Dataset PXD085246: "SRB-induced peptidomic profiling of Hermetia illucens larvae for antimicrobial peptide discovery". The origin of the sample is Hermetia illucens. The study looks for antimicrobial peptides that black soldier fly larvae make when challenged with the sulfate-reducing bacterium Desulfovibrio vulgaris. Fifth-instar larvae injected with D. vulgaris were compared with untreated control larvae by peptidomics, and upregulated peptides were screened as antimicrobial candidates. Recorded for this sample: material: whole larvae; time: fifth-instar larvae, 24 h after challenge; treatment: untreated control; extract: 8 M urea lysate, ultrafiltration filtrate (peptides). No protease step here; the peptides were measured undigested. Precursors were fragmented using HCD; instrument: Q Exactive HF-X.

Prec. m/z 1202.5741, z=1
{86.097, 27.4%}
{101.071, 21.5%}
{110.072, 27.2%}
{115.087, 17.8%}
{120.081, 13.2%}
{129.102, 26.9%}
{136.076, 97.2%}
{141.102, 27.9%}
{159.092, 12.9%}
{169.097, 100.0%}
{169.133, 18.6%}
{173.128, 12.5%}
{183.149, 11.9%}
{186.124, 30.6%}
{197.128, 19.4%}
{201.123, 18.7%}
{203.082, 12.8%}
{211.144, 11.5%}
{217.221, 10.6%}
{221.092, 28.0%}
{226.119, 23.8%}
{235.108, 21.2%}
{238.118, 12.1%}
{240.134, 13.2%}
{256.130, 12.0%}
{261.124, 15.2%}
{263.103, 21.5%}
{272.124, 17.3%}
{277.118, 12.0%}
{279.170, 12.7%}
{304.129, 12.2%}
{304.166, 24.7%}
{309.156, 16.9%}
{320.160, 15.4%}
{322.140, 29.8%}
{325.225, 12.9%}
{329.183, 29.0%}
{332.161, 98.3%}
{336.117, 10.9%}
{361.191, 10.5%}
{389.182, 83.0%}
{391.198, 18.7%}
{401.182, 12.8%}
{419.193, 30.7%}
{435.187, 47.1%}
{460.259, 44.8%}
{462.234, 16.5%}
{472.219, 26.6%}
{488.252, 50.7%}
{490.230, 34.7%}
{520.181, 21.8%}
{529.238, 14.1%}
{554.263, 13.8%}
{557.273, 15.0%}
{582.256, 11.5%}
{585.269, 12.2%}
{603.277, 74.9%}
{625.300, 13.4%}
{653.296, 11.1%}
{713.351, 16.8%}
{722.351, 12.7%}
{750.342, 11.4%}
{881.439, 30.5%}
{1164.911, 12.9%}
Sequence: SAYPAYGVDFL, near certain, 99%
PTMs: none; Elemental formula: C58H79N11O17; Monoisotopic mass: 1201.5655 Da; Precursor error: +1.1 ppm; Intensity explained: 48%; Bond coverage: 5 of 10; Protein's organism: Hermetia illucens
Peak identities:
332.161  int. AYP
136.076  imm. Y
389.182  int. PAYG
603.277  int. PAYGVD
488.252  int. PAYGV
435.187  int. YGVD
490.230  b(5)
419.193  b(4)
881.439  y(8)
322.140  b(3)
86.097  imm. L/I
472.219  b(5)-H2O
391.198  a(4)
272.124  int. GVD
713.351  y(6)
462.234  a(5)
320.160  int. YGV
625.300  a(6)
120.081  imm. F
279.170  y(2)
653.296  b(6)